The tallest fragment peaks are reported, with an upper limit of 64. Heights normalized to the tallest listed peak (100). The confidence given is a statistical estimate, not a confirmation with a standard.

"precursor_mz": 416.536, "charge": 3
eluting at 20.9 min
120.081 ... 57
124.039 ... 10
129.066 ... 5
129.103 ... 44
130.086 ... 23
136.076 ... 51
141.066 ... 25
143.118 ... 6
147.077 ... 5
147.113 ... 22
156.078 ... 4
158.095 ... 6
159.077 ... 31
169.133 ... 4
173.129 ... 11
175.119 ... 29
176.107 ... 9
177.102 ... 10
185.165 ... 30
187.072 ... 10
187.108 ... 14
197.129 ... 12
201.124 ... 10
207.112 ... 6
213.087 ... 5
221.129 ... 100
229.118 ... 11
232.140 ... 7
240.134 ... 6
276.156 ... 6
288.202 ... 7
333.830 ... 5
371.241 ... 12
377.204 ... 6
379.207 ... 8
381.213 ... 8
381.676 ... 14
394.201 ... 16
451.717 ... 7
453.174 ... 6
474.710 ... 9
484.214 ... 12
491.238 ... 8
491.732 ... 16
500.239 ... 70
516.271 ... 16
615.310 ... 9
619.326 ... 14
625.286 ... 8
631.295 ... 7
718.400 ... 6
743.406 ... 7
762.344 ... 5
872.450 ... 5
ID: TFPDRDHFGR (confident, 99%)
Mods: none; Chemical formula: C55H78N18O16; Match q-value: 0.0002; From protein: Methylcrotonoyl-CoA carboxylase beta chain, mitochondrial (Mccc2, Q3ULD5)
Marked peaks: {"y1": 175.12, "y2": 232.14, "y3": 379.21, "y4": 516.27, "y5": 631.30, "y6++": 394.20, "y7++": 451.72, "y8++": 500.24, "y8+++": 333.83, "y1-NH3": 158.10, "y8-H2O++": 491.24, "y8-NH3++": 491.73, "a2": 221.13, "int PD": 213.09, "int PDRD": 484.21, "imm. F": 120.08}

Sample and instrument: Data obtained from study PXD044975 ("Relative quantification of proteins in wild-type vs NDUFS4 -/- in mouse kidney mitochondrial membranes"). Species of origin: Mus musculus. Conditions of this sample: material: kidney mitochondrial membranes; genotype: Ndufs4 knockout (-/-); health: Leigh syndrome model; time: age 4-5 weeks. Enzyme: trypsin. Peptides were fragmented with HCD and the spectra were recorded on Q Exactive HF.